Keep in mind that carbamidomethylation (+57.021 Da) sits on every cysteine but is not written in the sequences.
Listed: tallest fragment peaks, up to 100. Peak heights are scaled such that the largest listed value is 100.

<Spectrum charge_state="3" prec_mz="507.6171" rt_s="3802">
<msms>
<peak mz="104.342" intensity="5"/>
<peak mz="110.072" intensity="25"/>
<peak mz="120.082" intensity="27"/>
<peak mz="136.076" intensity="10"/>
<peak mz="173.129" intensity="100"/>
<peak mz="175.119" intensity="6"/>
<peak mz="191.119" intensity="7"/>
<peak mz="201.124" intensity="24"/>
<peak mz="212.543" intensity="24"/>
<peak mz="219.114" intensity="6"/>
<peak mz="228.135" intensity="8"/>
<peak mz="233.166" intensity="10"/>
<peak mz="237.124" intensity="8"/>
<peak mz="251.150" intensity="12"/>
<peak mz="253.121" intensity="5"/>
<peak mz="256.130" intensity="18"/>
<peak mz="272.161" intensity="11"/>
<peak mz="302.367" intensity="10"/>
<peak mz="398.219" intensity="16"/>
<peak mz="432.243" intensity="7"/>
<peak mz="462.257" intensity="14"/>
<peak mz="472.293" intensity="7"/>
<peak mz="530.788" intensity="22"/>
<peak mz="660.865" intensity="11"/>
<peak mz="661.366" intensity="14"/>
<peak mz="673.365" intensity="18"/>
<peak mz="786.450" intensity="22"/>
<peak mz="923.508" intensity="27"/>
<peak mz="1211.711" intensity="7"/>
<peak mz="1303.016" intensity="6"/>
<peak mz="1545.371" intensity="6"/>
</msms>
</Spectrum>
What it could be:
  SIFIHHINSPISR: 99%
Elemental formula: C69H109N21O18
Calculated mass: 1519.8259 Da
Precursor error: +2.3 ppm
Matched intensity: 71%
Bonds covered: 7 of 12
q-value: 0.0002
Protein: ATP-dependent bile acid permease (YBT1, P32386)
Measured neutral mass: 1519.829 Da
Marked peaks:
ion	m/z
imm. H	110.072
imm. F	120.082
a2	173.129
y1	175.119
b2	201.124
y4-17(2+)	228.135
internal IH	251.150
internal FIH	398.219
y8(2+)	462.257
y4	472.293
y9(2+)	530.788
y11(2+)	660.865
y11(2+) M+1	661.366
y6	673.365
y7	786.450
y8	923.508

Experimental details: Sample source (organism): Saccharomyces cerevisiae. Proteolysis: trypsin. The peptides were measured on Orbitrap Exploris 480.